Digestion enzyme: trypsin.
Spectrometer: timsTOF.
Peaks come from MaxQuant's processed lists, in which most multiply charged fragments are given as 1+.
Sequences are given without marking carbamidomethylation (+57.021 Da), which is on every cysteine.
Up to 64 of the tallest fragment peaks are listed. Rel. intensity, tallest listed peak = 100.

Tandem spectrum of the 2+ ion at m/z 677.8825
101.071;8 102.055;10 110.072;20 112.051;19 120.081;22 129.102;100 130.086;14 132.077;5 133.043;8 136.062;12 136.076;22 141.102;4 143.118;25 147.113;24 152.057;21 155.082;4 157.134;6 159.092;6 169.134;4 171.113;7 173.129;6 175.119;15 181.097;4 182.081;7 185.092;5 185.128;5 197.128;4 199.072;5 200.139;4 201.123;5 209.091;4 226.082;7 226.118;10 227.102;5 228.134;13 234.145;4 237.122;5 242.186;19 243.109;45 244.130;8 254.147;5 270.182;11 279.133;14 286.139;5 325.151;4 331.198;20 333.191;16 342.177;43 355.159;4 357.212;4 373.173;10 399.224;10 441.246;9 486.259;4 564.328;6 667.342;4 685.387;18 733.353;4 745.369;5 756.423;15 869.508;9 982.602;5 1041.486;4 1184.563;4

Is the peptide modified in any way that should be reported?
No, there is none to report.

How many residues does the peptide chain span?
13 residues.

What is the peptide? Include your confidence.
DKELLAPSGLPSK
Estimated probability: 99%

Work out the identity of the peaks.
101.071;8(none) 102.055;10(imm. E) 110.072;20(none) 112.051;19(none) 120.081;22(none) 129.102;100(y1-18) 130.086;14(y1-17) 132.077;5(none) 133.043;8(none) 136.062;12(none) 136.076;22(none) 141.102;4(none) 143.118;25(none) 147.113;24(y1) 152.057;21(none) 155.082;4(none) 157.134;6(none) 159.092;6(none) 169.134;4(none) 171.113;7(none) 173.129;6(none) 175.119;15(none) 181.097;4(none) 182.081;7(none) 185.092;5(none) 185.128;5(none) 197.128;4(none) 199.072;5(none) 200.139;4(none) 201.123;5(none) 209.091;4(none) 226.082;7(none) 226.118;10(b2-18) 227.102;5(b2-17) 228.134;13(none) 234.145;4(y2) 237.122;5(none) 242.186;19(none) 243.109;45(none) 244.130;8(b2) 254.147;5(none) 270.182;11(none) 279.133;14(none) 286.139;5(none) 325.151;4(none) 331.198;20(y3) 333.191;16(none) 342.177;43(none) 355.159;4(b3-18) 357.212;4(none) 373.173;10(b3) 399.224;10(none) 441.246;9(none) 486.259;4(b4) 564.328;6(none) 667.342;4(none) 685.387;18(y7) 733.353;4(none) 745.369;5(none) 756.423;15(y8) 869.508;9(y9) 982.602;5(y10) 1041.486;4(none) 1184.563;4(none)